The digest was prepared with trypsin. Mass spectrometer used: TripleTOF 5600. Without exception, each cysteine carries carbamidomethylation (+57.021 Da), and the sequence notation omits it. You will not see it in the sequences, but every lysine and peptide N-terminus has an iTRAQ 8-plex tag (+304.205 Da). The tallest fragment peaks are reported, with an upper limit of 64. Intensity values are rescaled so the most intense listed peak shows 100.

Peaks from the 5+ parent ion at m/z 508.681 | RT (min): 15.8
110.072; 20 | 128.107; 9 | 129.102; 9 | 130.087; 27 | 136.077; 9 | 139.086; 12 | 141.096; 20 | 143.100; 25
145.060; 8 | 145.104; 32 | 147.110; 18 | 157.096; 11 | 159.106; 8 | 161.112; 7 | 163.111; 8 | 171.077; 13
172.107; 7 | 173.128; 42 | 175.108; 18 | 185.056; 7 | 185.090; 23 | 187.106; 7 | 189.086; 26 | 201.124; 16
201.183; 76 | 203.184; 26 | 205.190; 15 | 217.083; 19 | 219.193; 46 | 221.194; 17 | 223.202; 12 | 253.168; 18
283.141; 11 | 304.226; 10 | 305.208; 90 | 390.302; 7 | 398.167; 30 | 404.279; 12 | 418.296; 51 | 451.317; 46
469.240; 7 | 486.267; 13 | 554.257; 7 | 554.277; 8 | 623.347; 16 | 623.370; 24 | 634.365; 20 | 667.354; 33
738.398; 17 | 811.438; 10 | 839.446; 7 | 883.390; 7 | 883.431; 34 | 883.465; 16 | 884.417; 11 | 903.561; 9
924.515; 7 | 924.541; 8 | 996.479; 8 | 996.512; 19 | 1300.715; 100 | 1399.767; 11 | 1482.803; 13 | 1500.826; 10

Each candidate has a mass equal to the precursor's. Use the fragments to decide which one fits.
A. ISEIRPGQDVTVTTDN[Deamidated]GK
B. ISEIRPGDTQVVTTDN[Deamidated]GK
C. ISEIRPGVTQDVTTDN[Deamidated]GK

Answer: A

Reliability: 95%
Peak annotations: 451.317 = y1, 623.370 = y3, 738.398 = y4, 839.446 = y5, 418.296 = b1, 634.365 = b3, 903.561 = b5, 1300.715 = b9, 1399.767 = b10, 1500.826 = b11, 1482.803 = b11-H2O, 390.302 = a1, 283.141 = PGQ internal, 398.167 = PGQD internal, 486.267 = SEIR internal